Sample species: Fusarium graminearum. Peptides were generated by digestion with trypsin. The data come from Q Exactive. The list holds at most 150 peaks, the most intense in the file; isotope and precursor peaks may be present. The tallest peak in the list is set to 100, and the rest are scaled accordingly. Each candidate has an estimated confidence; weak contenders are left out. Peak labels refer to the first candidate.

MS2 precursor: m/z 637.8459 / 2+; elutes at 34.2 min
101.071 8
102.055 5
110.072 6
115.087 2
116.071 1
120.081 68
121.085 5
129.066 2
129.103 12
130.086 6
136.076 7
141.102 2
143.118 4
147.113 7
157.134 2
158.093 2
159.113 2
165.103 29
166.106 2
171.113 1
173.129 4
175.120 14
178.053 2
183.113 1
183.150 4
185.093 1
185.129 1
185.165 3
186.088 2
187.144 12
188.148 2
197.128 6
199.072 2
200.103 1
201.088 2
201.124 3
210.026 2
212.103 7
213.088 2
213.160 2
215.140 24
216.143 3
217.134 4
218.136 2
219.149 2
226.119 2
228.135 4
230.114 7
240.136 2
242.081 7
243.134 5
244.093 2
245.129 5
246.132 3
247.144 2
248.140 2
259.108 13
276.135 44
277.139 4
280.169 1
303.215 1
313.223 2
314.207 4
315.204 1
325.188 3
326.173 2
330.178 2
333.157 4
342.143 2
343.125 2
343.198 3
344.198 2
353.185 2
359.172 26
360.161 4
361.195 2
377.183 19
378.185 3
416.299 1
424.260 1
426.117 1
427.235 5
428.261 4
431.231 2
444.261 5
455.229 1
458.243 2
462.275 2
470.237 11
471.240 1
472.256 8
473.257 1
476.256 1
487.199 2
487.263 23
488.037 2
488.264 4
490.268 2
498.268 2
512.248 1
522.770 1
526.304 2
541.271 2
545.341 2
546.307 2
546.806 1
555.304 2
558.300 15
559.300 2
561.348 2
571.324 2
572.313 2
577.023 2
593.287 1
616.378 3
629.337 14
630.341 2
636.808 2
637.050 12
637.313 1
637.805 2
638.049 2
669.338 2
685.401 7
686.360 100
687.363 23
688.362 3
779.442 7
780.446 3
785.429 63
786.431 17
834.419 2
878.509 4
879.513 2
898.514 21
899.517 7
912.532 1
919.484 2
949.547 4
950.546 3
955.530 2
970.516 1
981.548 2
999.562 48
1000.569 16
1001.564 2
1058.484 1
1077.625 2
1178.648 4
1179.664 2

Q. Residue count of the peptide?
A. A total of 13 residues.

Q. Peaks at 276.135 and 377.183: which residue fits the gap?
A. Difference 101.048, in line with threonine (T) (residue mass 101.048).

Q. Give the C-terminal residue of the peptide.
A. R = arginine.

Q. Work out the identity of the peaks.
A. y8 (686.360), Imm-F (120.081), y9 (785.429), y11 (999.562), b2 (276.135), b3-H2O (359.172), internal TL (215.140), y5 (487.263), y8 iso1 (687.363), y10 (898.514), b3 (377.183), y9 iso1 (786.431), y11 iso1 (1000.569), y6 (558.300), y7 (629.337), y1 (175.120), b2-NH3 (259.108), internal TL-CO (187.144), y5-NH3 (470.237), b4-H2O (472.256), Imm-Q (101.071), internal QT (230.114), y10 iso1 (899.517), internal QT-H2O (212.103), internal TL-H2O (197.128), Imm-F iso1 (121.085), b2 iso1 (277.139), internal VGA (228.135), internal TLV (314.207), y5 iso1 (488.264), internal QTL-H2O (325.188), b3 iso1 (378.185), internal QTL (343.198), internal TL iso1 (216.143), internal LV-CO (185.165), y8 iso2 (688.362), y8-NH3 (669.338), internal PAG (226.119), y6-NH3 (541.271), internal GA (129.066), b5-H2O (571.324), a4 (462.275), y6 iso1 (559.300), y7 iso1 (630.341), internal TL-CO iso1 (188.148), y11-H2O (981.548), internal LV (213.160), b5-NH3 (572.313), y12-H2O++ (555.304), y1-NH3 (158.093), a2 (248.140), y11 iso2 (1001.564), internal AAP (240.136), b4 (490.268), internal QTL iso1 (344.198), b4-H2O iso1 (473.257), internal GAA (200.103), y5-NH3 iso1 (471.240)

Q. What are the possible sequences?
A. {"FQTLVGAAPAGSR": "99%"}

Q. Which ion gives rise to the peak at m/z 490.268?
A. That's b4 at m/z 490.268, in other words the first 4 residues (FQTL), charge 1+.

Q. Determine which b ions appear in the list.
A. b2, b3 and b4.

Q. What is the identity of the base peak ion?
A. m/z 686.360 is labelled y8, which refers to the last 8 residues (GAAPAGSR), charge 1+.